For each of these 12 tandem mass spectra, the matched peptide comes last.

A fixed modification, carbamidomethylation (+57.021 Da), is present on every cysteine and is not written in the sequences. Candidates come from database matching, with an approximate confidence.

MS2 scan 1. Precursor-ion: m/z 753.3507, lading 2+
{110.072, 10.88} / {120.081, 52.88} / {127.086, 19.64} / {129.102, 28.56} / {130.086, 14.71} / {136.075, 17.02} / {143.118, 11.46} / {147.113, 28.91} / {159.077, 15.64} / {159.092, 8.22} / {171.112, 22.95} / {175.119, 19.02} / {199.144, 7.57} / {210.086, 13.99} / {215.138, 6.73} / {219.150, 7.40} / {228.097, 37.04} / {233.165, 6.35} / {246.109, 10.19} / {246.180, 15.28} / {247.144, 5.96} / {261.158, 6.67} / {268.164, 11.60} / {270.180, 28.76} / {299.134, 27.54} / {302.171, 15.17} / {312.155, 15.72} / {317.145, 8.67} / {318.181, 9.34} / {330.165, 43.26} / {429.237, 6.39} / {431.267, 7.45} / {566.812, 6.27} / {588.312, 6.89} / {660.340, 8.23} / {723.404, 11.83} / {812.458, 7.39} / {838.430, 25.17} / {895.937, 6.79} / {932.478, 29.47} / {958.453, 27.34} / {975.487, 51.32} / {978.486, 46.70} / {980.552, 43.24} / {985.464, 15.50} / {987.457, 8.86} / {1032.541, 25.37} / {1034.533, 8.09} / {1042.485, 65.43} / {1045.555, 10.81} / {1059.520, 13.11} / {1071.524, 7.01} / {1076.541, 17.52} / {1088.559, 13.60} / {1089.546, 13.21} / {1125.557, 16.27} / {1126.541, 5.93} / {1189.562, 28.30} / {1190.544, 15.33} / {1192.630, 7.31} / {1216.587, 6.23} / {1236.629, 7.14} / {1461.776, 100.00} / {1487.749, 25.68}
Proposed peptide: ASSAFGM(+15.99)DYNSLVK (confident, 99%)
Mass error: +0.0 ppm | Bonds covered: 9 of 13 | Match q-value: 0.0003 | Source protein: Alanine--tRNA ligase (alaS, Q9I553) | Precursor neutral mass: 1504.687 Da | Residues whose order the peaks leave open: A1-S2, Y9-L12
Marked peaks:
* 120.08 = imm. F
* 129.10 = y1-H2O
* 130.09 = y1-NH3
* 136.08 = imm. Y
* 147.11 = y1
* 159.08 = b2
* 228.10 = b3-H2O
* 246.11 = b3
* 246.18 = y2
* 299.13 = b4-H2O
* 317.15 = b4
* 723.40 = y6
* 838.43 = y7
* 978.49 = y9-CH4SO
* 985.46 = y8
* 1042.49 = y9
* 1125.56 = y10-CH4SO
* 1189.56 = y10

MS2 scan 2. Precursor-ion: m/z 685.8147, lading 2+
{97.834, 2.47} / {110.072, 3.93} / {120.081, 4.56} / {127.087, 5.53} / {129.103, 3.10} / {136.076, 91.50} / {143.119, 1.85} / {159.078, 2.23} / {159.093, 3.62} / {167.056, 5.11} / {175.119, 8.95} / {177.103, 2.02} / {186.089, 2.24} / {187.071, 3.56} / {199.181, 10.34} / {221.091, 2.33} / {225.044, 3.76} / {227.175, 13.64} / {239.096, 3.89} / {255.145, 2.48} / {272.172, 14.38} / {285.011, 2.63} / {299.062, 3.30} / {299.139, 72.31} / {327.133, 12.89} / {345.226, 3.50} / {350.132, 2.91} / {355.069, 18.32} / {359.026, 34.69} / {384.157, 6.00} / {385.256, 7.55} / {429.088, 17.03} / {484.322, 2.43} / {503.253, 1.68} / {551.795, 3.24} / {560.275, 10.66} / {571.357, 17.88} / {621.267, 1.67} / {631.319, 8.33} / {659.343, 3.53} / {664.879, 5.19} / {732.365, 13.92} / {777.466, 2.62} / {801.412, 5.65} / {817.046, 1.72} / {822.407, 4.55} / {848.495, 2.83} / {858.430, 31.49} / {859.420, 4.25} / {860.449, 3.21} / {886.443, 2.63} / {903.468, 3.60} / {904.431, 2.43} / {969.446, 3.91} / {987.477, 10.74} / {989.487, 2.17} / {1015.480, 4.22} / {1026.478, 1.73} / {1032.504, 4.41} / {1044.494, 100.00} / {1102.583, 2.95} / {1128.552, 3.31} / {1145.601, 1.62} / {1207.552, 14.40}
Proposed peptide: YYGEGDDSVLPR (confident, 99%)
Mass error: -0.1 ppm | Bonds covered: 10 of 11 | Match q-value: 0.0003 | Source protein: Dihydroxy-acid dehydratase (ilvD, Q9I6E0) | Precursor neutral mass: 1369.615 Da | Residues whose order the peaks leave open: none
Marked peaks:
* 136.08 = imm. Y
* 159.08 = internal GE-CO
* 175.12 = y1
* 187.07 = internal GE
* 221.09 = internal YG
* 255.15 = y2-NH3
* 272.17 = y2
* 299.14 = a2
* 327.13 = b2
* 350.13 = internal YGE
* 384.16 = b3
* 385.26 = y3
* 484.32 = y4
* 571.36 = y5
* 801.41 = y7
* 858.43 = y8
* 987.48 = y9
* 1026.48 = y10-H2O
* 1044.49 = y10
* 1207.55 = y11

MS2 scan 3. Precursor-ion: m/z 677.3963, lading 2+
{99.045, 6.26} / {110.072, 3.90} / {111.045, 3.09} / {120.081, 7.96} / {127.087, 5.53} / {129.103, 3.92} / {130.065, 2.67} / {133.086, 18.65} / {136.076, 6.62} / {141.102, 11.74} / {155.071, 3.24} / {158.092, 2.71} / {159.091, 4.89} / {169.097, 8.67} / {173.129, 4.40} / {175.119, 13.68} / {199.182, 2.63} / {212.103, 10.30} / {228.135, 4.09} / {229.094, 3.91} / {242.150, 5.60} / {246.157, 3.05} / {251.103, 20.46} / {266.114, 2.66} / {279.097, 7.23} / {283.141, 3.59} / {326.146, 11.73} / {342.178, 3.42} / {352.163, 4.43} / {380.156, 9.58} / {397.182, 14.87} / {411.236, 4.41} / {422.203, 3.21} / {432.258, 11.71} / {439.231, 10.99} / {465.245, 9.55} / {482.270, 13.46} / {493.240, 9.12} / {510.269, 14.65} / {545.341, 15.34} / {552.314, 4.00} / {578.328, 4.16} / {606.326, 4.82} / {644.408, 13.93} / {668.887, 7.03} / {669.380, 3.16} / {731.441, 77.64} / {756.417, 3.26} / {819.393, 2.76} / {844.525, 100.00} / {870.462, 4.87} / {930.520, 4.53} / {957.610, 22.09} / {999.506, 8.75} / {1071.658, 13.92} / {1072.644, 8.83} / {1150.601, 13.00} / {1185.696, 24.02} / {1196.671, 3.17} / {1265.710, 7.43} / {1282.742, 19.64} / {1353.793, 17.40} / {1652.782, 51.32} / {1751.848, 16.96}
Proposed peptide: APNNLLSVLSVAR (confident, 99%)
Mass error: +0.3 ppm | Bonds covered: 11 of 12 | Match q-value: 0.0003 | Source protein: HTH-type quorum-sensing regulator RhlR (rhlR, P54292) | Precursor neutral mass: 1352.778 Da | Residues whose order the peaks leave open: S10-V11
Marked peaks:
* 141.10 = a2
* 158.09 = y1-NH3
* 169.10 = b2
* 175.12 = y1
* 212.10 = internal PN
* 228.14 = internal NL
* 229.09 = internal NN
* 246.16 = y2
* 266.11 = b3-NH3
* 283.14 = b3
* 326.15 = internal PNN
* 342.18 = internal NNL
* 380.16 = b4-NH3
* 397.18 = b4
* 432.26 = y4
* 439.23 = internal PNNL
* 482.27 = a5
* 493.24 = b5-NH3
* 510.27 = b5
* 545.34 = y5
* 552.31 = internal PNNLL
* 606.33 = b6-NH3
* 644.41 = y6
* 668.89 = precursor-NH3(2+)
* 731.44 = y7
* 844.53 = y8
* 957.61 = y9
* 1071.66 = y10
* 1185.70 = y11
* 1265.71 = y12-NH3
* 1282.74 = y12
* 1353.79 = precursor

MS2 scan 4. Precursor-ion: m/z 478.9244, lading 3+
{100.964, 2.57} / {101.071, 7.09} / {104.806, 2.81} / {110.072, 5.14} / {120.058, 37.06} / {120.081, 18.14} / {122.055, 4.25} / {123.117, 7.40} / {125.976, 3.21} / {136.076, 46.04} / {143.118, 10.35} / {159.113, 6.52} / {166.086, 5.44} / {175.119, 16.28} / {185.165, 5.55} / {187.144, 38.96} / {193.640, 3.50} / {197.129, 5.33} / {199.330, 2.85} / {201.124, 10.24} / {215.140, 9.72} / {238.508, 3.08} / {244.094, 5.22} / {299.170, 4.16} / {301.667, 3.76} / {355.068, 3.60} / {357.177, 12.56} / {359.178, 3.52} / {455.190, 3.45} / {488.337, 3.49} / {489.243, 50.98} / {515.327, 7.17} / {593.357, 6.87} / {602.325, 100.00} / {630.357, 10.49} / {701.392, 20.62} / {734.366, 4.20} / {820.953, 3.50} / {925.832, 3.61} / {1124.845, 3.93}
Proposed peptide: TILDQYVIGQER (fairly confident, 90%)
Mass error: -0.1 ppm | Bonds covered: 5 of 11 | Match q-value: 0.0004 | Source protein: ATP-dependent Clp protease ATP-binding subunit ClpX (clpX, Q9I2U0) | Precursor neutral mass: 1433.751 Da | Residues whose order the peaks leave open: T1-I2, L3-Y6, G9-E11
Marked peaks:
* 101.07 = imm. Q
* 136.08 = imm. Y
* 175.12 = y1
* 187.14 = a2
* 197.13 = b2-H2O
* 215.14 = b2
* 244.09 = internal DQ
* 299.17 = internal IGQ
* 301.67 = y5(2+)
* 357.18 = internal LDQ
* 489.24 = y4
* 602.33 = y5
* 701.39 = y6
* 734.37 = b6

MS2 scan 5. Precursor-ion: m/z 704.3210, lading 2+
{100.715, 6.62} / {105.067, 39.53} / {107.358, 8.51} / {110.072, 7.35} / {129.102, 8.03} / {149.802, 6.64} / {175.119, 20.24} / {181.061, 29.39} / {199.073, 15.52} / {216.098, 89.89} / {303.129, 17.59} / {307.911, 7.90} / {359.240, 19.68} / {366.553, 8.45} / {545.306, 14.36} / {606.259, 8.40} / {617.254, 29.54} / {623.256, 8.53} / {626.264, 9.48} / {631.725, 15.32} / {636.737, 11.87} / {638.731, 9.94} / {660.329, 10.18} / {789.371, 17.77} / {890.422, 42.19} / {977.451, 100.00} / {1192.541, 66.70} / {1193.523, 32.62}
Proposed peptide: SQSQSTEDADLAR (confident, 99%)
Mass error: +0.1 ppm | Bonds covered: 9 of 12 | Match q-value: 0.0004 | Precursor neutral mass: 1406.627 Da | Residues whose order the peaks leave open: S1-Q2, A9-D10, L11-A12
Marked peaks:
* 175.12 = y1
* 199.07 = b2-NH3
* 216.10 = b2
* 303.13 = b3
* 359.24 = y3
* 545.31 = y5
* 660.33 = y6
* 789.37 = y7
* 890.42 = y8
* 977.45 = y9
* 1192.54 = y11

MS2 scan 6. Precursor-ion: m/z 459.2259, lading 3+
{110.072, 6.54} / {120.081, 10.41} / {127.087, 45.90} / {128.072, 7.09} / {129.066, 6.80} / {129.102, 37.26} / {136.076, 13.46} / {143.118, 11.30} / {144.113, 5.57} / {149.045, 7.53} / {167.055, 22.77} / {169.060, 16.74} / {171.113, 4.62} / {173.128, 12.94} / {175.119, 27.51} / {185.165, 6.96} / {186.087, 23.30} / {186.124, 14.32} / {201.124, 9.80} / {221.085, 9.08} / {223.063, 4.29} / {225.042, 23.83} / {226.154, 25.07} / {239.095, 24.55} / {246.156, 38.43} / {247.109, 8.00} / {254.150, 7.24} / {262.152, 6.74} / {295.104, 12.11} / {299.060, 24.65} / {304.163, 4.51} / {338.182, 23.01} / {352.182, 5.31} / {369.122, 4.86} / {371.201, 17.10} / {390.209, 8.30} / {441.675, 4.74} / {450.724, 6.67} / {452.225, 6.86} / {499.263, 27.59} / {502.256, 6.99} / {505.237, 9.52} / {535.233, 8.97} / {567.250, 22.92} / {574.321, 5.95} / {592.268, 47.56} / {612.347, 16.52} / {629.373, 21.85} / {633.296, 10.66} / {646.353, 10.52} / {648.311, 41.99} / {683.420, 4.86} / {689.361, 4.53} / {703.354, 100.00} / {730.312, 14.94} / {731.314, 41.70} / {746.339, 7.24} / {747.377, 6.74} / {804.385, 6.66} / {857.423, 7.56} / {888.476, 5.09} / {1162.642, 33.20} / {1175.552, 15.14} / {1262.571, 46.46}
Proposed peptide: LSGDDGKPSCIAR (confident, 99%)
Mass error: -0.2 ppm | Bonds covered: 7 of 12 | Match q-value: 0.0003 | Source protein: Putative esterase PA1618 (PA1618, Q9I3A4) | Precursor neutral mass: 1374.656 Da | Residues whose order the peaks leave open: G3-D4, G6-K7, P8-I11
Marked peaks:
* 173.13 = a2
* 175.12 = y1
* 201.12 = b2
* 246.16 = y2
* 352.18 = y6(2+)
* 502.26 = y9(2+)
* 592.27 = b12-H2O(2+)
* 703.35 = y6
* 888.48 = y8
* 1175.55 = y11
* 1262.57 = y12

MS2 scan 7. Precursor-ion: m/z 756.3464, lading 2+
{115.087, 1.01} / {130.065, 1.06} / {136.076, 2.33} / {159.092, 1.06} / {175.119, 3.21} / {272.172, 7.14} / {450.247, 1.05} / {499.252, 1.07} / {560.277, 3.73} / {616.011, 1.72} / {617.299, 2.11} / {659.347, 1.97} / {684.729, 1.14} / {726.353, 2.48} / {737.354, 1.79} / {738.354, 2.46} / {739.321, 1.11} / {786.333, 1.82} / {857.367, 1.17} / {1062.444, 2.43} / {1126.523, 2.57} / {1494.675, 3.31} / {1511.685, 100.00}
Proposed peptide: AAGGEERDFEFQR (fairly confident, 90%)
Mass error: -1.2 ppm | Bonds covered: 5 of 12 | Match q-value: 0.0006 | Precursor neutral mass: 1510.678 Da | Residues whose order the peaks leave open: A1-E5, R7-D8, F9-E10, F11-Q12
Marked peaks:
* 115.09 = a2
* 175.12 = y1
* 450.25 = y3
* 499.25 = y7(2+)
* 726.35 = y5
* 786.33 = b8
* 1062.44 = b10
* 1126.52 = y8
* 1511.69 = precursor

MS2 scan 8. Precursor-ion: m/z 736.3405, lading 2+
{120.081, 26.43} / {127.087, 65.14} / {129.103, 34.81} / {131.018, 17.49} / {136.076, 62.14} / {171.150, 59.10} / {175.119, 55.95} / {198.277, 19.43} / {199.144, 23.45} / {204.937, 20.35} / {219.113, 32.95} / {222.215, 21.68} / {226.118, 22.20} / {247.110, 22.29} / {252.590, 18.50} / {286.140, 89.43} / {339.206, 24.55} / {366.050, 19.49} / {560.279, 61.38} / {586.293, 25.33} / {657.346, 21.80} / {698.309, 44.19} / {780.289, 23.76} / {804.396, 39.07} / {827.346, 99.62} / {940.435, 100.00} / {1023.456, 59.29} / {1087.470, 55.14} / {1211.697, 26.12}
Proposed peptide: ADVVM(+15.99)LESTYGDR (confident, 99%)
Mass error: +0.3 ppm | Bonds covered: 6 of 12 | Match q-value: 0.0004 | Precursor neutral mass: 1470.666 Da | Residues whose order the peaks leave open: A1-V3, S8-D12
Marked peaks:
* 136.08 = imm. Y
* 171.15 = internal VV-CO
* 175.12 = y1
* 199.14 = internal VV
* 247.11 = internal VM(+15.99)
* 286.14 = b3
* 698.31 = y6
* 827.35 = y7
* 940.44 = y8
* 1087.47 = y9

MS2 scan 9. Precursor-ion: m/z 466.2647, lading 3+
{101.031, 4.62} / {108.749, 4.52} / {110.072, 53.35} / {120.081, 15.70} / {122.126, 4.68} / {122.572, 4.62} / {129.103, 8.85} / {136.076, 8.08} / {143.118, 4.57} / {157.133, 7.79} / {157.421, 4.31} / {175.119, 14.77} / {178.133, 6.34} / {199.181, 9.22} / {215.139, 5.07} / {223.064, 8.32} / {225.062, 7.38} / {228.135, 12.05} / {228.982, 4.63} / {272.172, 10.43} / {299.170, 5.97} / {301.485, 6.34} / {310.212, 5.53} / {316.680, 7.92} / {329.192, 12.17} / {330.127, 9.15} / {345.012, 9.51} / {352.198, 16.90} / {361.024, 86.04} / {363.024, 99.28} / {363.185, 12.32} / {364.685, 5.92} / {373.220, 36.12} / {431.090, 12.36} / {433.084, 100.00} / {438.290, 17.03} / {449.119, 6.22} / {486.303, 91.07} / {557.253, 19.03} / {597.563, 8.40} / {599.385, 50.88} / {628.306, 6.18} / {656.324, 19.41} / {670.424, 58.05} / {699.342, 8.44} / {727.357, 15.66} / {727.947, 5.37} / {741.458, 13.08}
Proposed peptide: VQAEEVAALITPR (confident, 99%)
Mass error: +0.1 ppm | Bonds covered: 10 of 12 | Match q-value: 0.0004 | Source protein: Arginine--pyruvate transaminase AruH (aruH, Q9HUI9) | Precursor neutral mass: 1395.772 Da | Residues whose order the peaks leave open: V1-Q2
Marked peaks:
* 175.12 = y1
* 228.14 = b2
* 272.17 = y2
* 299.17 = b3
* 330.13 = internal AEE
* 373.22 = y3
* 486.30 = y4
* 557.25 = b5
* 599.39 = y5
* 656.32 = b6
* 670.42 = y6
* 727.36 = b7
* 741.46 = y7

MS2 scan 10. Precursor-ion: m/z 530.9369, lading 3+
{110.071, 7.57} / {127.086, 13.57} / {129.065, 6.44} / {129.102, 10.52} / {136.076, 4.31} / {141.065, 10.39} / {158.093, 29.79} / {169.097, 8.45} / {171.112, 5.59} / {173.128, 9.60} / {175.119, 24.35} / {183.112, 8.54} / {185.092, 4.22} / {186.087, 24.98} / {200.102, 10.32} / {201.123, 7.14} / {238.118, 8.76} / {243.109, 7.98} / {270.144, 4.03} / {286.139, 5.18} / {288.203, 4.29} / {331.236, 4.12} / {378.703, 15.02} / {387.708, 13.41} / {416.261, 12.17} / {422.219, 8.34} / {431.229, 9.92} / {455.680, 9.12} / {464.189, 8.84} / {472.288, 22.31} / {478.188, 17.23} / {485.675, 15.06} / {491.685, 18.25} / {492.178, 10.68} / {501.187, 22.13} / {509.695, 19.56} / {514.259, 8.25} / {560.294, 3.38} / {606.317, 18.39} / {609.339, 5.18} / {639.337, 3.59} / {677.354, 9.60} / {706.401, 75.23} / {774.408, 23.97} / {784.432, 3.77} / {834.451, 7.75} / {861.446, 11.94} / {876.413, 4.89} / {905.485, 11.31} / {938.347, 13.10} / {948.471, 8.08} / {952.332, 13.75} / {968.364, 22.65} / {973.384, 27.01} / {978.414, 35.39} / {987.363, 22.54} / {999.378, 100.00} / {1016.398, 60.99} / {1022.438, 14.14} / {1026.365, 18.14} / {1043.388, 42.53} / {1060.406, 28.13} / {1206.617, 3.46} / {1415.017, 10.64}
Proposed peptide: NAGAASDVAQPHPSIR (confident, 99%)
Mass error: -1.3 ppm | Bonds covered: 12 of 15 | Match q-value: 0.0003 | Precursor neutral mass: 1589.789 Da | Residues whose order the peaks leave open: N1-A2, D7-V8, P13-S14
Marked peaks:
* 110.07 = imm. H
* 158.09 = a2
* 175.12 = y1
* 186.09 = b2
* 200.10 = internal AGA
* 243.11 = b3
* 286.14 = internal DVA
* 288.20 = y2
* 472.29 = y4
* 560.29 = y10(2+)
* 609.34 = y5
* 639.34 = y12(2+)
* 706.40 = y6
* 834.45 = y7
* 905.49 = y8
* 1206.62 = y11

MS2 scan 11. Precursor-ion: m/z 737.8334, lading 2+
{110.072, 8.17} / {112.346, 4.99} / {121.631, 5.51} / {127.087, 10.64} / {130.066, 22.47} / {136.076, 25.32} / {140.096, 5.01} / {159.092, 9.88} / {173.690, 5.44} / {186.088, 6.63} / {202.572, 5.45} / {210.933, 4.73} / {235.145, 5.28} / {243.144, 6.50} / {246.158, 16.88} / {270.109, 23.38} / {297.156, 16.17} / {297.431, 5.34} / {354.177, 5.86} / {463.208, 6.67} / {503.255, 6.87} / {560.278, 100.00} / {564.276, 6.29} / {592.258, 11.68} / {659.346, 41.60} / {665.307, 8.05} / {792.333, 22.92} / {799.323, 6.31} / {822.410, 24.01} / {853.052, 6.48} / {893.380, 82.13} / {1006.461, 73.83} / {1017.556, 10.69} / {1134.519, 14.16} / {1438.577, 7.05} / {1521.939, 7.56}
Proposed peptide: DGPAQLTAEECQR (confident, 99%)
Mass error: +0.3 ppm | Bonds covered: 7 of 12 | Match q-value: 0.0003 | Precursor neutral mass: 1473.652 Da | Residues whose order the peaks leave open: D1-P3, A8-E9, C11-R13
Marked peaks:
* 270.11 = b3
* 297.16 = internal PAQ
* 354.18 = internal GPAQ
* 463.21 = y3
* 564.28 = b6-H2O
* 592.26 = y4
* 792.33 = y6
* 893.38 = y7
* 1006.46 = y8
* 1134.52 = y9

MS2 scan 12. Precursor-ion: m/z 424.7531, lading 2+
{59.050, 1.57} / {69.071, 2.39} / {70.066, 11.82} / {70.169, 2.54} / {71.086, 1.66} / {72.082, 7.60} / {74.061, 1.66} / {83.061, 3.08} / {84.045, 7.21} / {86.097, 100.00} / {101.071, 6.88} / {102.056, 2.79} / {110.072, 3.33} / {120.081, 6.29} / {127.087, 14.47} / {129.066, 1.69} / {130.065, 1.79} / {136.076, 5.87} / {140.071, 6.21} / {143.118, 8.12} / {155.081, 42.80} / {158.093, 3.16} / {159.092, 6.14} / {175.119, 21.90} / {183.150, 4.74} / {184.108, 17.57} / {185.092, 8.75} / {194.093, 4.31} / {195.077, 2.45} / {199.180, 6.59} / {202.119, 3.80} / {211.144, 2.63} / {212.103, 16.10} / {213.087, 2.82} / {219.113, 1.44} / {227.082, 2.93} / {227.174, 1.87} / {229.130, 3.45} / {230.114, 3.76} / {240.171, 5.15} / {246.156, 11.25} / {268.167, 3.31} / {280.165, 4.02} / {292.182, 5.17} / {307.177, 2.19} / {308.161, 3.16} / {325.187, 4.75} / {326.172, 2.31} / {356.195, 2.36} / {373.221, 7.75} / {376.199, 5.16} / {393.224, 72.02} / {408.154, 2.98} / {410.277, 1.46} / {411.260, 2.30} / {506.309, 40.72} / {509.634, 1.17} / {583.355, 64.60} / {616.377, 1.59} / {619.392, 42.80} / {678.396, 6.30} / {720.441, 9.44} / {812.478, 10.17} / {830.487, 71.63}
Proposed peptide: QTLIFAR (confident, 98%)
Mass error: +0.1 ppm | Bonds covered: 6 of 6 | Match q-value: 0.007 | Precursor neutral mass: 847.492 Da | Residues whose order the peaks leave open: none
Marked peaks:
* 74.06 = imm. T
* 84.05 = imm. Q-NH3
* 86.10 = imm. L/I
* 101.07 = a1
* 120.08 = imm. F
* 158.09 = y1-NH3
* 175.12 = y1
* 199.18 = internal LI-CO
* 202.12 = a2
* 212.10 = b2-H2O
* 213.09 = b2-NH3
* 219.11 = internal FA
* 227.17 = internal LI
* 229.13 = y2-NH3
* 230.11 = b2
* 246.16 = y2
* 325.19 = b3-H2O
* 326.17 = b3-NH3
* 376.20 = y3-NH3
* 393.22 = y3
* 506.31 = y4
* 619.39 = y5
* 720.44 = y6

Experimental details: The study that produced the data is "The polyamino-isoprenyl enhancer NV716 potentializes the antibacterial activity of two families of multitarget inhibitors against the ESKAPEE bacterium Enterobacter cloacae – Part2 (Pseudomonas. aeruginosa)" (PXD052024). The sample originates from Pseudomonas aeruginosa BWHPSA046. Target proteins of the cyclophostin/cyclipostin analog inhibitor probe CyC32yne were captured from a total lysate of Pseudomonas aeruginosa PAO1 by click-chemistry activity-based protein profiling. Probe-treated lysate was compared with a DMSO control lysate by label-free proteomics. Digest: trypsin. The instrument used was Q Exactive Plus. The software merged each recognised isotope cluster into one peak at charge 1.